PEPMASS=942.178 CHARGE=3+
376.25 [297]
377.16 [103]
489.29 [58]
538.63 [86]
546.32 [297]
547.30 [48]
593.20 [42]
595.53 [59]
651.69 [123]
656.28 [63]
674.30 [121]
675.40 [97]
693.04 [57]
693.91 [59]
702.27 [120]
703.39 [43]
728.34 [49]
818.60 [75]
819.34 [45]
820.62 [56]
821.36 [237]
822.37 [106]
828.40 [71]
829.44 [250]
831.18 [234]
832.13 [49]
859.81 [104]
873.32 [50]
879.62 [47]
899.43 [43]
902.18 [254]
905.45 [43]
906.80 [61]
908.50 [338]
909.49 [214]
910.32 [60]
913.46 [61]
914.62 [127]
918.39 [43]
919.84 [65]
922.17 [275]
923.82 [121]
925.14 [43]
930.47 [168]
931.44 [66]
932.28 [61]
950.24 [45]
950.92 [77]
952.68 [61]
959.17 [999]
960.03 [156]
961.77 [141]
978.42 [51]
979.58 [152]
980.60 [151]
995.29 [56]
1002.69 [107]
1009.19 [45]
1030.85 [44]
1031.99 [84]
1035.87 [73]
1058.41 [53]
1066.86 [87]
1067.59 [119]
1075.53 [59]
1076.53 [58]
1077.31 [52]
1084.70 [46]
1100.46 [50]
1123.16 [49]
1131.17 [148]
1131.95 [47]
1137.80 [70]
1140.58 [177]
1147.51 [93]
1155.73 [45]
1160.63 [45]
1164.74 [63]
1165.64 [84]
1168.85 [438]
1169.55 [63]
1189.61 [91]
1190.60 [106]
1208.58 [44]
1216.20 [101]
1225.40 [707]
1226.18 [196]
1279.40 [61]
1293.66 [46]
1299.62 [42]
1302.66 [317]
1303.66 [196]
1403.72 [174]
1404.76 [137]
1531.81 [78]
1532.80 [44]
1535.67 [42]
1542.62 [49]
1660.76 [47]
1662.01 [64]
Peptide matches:
  [+229.1629]-AQNLYQELLTQEGQASFQGLK[+229.1629] (confident)
Modifications: a TMT 6/10/11-plex tag on the N-terminus and a TMT 6/10/11-plex tag on K21
Backbone bonds with an ion: 15 of 20
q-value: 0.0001
Source protein: Apolipoprotein B-100 (APOB, P04114)
Position in protein: 4148-4168
Organism: Homo sapiens
Measured neutral mass: 2823.512 Da
Residues the ladder does not order: A1-L4, Q6-L8
Fragment ions: b15 2+ = 959.17, b20 2+ = 1225.40, b19 2+ = 1168.85, y6 = 908.50, b9 = 1302.66, y1 = 376.25, y3 = 546.32, y5 = 821.36, b12 2+ = 831.18, y6 13C = 909.49, b9 13C = 1303.66, b10 = 1403.72, b6-NH3 or y15-H2O 2+ = 930.47, y7 = 979.58, b18-H2O 2+ = 1131.17, b10 13C = 1404.76, b14-H2O 2+ = 914.62, b14 2+ = 923.82, y4 = 674.30, b10 2+ or y11-H2O 2+ = 702.27, b16 2+ = 1002.69, y5 13C = 822.37, b13 2+ = 859.81, y1 13C = 377.16, b20-H2O 2+ = 1216.20, y9-NH3 = 1147.51, b8 = 1189.61, b11 = 1531.81, y13 2+ = 818.60, b4 = 656.28, y9 = 1164.74, y2 = 489.29, y3 13C = 547.30, b12 = 1660.76, y10 = 1293.66, b5 = 819.34, b11 13C = 1532.80

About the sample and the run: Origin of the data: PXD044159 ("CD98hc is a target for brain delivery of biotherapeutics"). Taxon: Homo sapiens. Proteolysis was carried out with trypsin. Instrument: Orbitrap Fusion, CID. Low-resolution MS/MS; allow 0.5 m/z on fragment masses.